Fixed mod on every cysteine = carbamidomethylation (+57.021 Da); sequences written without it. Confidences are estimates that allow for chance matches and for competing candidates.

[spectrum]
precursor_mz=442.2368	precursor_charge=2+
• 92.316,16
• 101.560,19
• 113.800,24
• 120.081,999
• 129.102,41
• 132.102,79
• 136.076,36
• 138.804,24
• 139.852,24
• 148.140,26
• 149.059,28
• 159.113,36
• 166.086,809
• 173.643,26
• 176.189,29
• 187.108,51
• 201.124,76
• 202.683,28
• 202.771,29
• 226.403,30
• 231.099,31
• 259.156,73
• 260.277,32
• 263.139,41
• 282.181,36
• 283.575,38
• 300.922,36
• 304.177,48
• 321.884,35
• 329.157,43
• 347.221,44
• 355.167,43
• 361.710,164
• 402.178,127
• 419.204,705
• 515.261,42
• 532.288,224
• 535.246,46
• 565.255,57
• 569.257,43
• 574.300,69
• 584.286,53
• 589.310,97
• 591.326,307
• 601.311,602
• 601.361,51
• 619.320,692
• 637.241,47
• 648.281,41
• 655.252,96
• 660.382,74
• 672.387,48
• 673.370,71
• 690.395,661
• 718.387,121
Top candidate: RFDLSVF, 0.99
Modifications: none
Elemental formula: C42H62N10O11
Share of listed intensity explained: 75%
Bond coverage: 5 of 6
From protein: Sodium/potassium-transporting ATPase subunit beta-1 (nkb-1, Q93235)
Protein positions: 166-172
Species: Caenorhabditis elegans
Neutral mass: 882.459 Da
Termini: one end was not made by the enzyme
Order taken from the database: R1-F2
Peak identities: 166.086 y1; 304.177 b2; 419.204 b3; 532.288 b4; 619.320 b5; 718.387 b6; 402.178 b3-NH3; 515.261 b4-NH3; 601.311 b5-H2O; 591.326 a5; 690.395 a6; 159.113 internal-SV-CO; 187.108 internal-SV; 201.124 internal-LS; 120.081 F immonium

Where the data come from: Source species: Caenorhabditis elegans. The proteins underwent chymotrypsin digestion.